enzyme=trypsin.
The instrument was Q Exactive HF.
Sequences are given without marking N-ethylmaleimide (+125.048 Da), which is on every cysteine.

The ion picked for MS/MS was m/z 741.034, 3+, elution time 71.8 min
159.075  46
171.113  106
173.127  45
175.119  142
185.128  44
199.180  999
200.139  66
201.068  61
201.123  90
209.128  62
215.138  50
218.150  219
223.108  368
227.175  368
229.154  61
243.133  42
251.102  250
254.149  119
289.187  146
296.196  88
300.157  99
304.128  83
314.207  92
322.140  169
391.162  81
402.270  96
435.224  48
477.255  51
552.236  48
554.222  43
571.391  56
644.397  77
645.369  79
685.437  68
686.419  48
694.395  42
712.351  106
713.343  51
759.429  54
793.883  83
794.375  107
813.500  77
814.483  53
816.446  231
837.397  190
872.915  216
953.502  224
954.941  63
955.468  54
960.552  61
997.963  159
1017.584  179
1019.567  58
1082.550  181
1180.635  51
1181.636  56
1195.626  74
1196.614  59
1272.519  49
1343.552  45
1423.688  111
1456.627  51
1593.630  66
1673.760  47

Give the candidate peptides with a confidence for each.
{"LLSYASYCIEHGDLELAAK": "99%"}

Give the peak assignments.
159.08,int(AS)
185.13,int(LA)
199.18,a2
200.14,y2-H2O
201.12,y2-NH3
215.14,int(IE-CO)
218.15,y2
223.11,int(SY-CO)
227.18,b2
243.13,int(IE)
251.10,int(SY)
289.19,y3
296.20,b3-H2O
304.13,int(SYA-H2O)
314.21,b3
322.14,int(SYA)
402.27,y4
435.22,int(LSYA)
477.26,y9++
644.40,y6
712.35,y12++
759.43,y7
793.88,y13++
816.45,y8
837.40,y14++
872.92,y15++
953.50,y9
997.96,y17++
1082.55,y10
1195.63,y11
1423.69,y12

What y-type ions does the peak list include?
y2, y3, y4, y6, y7, y8, y9, y10, y11, y12, y13, y14, y15 and y17.